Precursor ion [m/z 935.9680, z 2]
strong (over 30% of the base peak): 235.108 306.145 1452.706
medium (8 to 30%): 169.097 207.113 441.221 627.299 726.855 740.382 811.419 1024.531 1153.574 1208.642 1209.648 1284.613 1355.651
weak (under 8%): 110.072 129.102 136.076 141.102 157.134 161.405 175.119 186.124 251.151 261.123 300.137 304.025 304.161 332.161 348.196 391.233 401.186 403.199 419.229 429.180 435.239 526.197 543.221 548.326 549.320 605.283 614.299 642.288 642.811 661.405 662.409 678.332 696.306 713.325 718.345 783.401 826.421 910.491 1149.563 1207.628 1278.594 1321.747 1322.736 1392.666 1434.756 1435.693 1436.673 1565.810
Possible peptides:
  AYALPAMENVALWHER (confidence 0.99)
Modified residues: none | Chemical formula: C85H127N23O23S | Calculated mass: 1869.9196 Da | Matched intensity: 80% | Cleavages seen: 14 of 15 | From protein: Adenylosuccinate lyase (purB, A0AAI8QGG5) | Residues: 286-301 | Residues whose order the peaks leave open: A1-Y2
Marked peaks:
175.119	y1
304.161	y2
441.221	y3
627.299	y4
740.382	y5
811.419	y6
910.491	y7
1024.531	y8
1153.574	y9
1284.613	y10
642.811	y10^2
1355.651	y11
678.332	y11^2
1452.706	y12
726.855	y12^2
783.401	y13^2
235.108	b2
306.145	b3
419.229	b4
207.113	a2
391.233	a4
141.102	int(PA-28)
169.097	int(PA)
300.137	int(PAM)
429.180	int(PAME)
543.221	int(PAMEN)
642.288	int(PAMENV)
110.072	immonium H
136.076	immonium Y

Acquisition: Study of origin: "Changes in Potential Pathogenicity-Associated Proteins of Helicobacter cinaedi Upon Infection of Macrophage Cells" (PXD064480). Biological source: Helicobacter cinaedi CCUG 18818 = ATCC BAA-847. The sample was digested using trypsin. Tandem mass spectra were obtained on Q Exactive HF.